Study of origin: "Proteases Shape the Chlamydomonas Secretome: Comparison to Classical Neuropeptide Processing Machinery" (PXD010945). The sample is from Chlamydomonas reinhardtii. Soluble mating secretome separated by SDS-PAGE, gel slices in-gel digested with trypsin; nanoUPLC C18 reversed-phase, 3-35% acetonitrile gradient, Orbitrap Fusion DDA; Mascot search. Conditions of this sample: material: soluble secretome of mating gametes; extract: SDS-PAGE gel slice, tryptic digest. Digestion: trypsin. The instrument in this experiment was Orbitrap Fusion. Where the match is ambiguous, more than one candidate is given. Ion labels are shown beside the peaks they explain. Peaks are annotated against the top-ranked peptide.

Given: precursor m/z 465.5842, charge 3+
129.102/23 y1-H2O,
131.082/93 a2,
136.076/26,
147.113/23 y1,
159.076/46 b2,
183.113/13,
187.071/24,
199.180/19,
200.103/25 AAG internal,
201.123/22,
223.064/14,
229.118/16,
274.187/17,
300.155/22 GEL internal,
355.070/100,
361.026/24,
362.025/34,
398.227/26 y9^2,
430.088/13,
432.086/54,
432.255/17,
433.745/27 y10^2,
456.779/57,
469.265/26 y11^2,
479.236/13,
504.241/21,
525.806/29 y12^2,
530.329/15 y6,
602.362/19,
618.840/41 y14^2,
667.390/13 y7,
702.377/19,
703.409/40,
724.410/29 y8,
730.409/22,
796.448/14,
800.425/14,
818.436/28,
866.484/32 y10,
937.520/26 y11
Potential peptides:
1. SAGELAAAGHAAAAVK [confident]
Theoretical neutral mass: 1393.7314 Da | Matched intensity: 44% | Bond coverage: 9 of 15 | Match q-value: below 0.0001 | Taxon: Chlamydomonas reinhardtii | Neutral mass: 1393.731 Da